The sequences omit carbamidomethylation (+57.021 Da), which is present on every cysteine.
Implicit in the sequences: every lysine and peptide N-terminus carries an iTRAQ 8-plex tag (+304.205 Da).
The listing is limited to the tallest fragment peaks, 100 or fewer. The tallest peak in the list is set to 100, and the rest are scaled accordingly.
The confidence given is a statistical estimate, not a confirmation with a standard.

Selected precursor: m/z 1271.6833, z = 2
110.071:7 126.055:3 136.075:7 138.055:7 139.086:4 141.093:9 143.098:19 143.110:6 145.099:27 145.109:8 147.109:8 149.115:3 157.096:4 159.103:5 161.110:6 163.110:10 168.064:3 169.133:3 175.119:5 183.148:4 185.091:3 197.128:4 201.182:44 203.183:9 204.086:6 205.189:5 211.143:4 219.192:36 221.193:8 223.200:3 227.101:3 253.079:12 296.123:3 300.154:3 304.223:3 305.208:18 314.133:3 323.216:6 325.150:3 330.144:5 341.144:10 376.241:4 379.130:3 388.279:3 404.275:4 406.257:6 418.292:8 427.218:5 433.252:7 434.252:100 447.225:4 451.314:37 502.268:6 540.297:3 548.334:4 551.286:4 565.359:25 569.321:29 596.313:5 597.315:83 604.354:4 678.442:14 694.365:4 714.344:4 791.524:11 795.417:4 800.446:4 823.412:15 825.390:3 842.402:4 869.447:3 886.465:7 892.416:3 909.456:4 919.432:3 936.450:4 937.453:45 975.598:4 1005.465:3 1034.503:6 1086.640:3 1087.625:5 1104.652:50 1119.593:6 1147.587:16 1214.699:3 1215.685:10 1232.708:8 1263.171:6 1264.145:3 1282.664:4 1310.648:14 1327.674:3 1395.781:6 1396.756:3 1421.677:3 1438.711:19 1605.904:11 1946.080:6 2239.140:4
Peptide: EYPENPLYQPSELLNK
Assignment confidence: secure
Modifications: only the fixed ones | Chemical formula: C102[13C]14H180N26[15N]2O35 | Monoisotopic mass: 2541.3576 Da | Precursor mass error: -2.2 ppm | Explained intensity: 62% | Cleavages seen: 13 of 15 | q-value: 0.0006 | Protein's organism: Penaeus vannamei | Neutral mass: 2541.352 Da
Peak identities:
ion	m/z
immonium Y	136.075
int. PS-CO	157.096
int. PL-CO	183.148
int. PS	185.091
int. PL	211.143
int. PE	227.101
int. PSE-H2O	296.123
whole tag	305.208
int. PSE	314.133
int. PEN	341.144
a1	406.257
int. PSEL	427.218
b1	434.252
y1	451.314
int. PSELL	540.297
y2-NH3	548.334
y2	565.359
a2	569.321
b2	597.315
y3	678.442
b3	694.365
int. PENPLY	714.344
y4	791.524
a4	795.417
b4	823.412
a5	909.456
b5-H2O	919.432
b5	937.453
b6	1034.503
y7-H2O	1086.640
y7-NH3	1087.625
y7	1104.652
a7	1119.593
b7	1147.587
y8-H2O	1214.699
y8-NH3	1215.685
y8	1232.708
precursor-NH3^2	1263.171
b8	1310.648
y9	1395.781
b9-NH3	1421.677
b9	1438.711
y11	1605.904

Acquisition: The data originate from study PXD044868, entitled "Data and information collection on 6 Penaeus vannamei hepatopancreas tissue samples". Derived from Penaeus vannamei. Conditions of this sample: material: hepatopancreas; treatment: white spot syndrome virus infection; time: 12 h post infection. Proteolysis: trypsin. Measured on Q Exactive HF.